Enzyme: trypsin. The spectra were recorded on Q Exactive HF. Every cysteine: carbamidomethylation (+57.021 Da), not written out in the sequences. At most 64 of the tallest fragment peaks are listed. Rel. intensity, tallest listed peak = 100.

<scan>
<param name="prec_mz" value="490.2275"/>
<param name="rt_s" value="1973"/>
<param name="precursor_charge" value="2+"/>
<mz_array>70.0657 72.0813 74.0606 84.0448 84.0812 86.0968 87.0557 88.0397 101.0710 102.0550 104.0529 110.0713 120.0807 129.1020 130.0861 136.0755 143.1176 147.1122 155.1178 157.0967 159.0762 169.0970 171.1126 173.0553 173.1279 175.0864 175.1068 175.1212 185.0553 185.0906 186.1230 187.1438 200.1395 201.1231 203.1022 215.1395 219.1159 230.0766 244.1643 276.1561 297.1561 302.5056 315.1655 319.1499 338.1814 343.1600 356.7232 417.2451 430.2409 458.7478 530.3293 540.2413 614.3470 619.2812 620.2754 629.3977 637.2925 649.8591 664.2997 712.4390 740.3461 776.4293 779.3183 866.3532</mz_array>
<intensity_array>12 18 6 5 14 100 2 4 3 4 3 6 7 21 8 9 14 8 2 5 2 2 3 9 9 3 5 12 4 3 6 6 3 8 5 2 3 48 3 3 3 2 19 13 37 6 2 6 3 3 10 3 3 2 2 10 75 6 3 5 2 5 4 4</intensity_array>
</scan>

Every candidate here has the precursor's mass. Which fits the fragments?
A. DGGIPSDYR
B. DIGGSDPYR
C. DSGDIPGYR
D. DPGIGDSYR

A (DGGIPSDYR). b and y ions matched: 8 for A, 5 for B, 2 for C and 3 for D.

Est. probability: 0.99
Annotation: imm(P) (70.0657); imm(L/I) (86.0968); a1 (88.0397); imm(Y) (136.0755); internal GI-CO (143.1176); internal PS-CO (157.0967); internal GI (171.1126); b2 (173.0553); y1 (175.1212); internal PS (185.0906); b3 (230.0766); a4 (315.1655); y5 2+ (319.1499); y2 (338.1814); b4 (343.1600); y4 (540.2413); y5-H2O (619.2812); y5 (637.2925)
Further peaks fit a co-eluting peptide: TTM(ox)VILER, 2+, precursor 489.77. Ions: b2 (203.1022); y3 (417.2451); y4 (530.3293); y5 (629.3977); y6 (776.4293)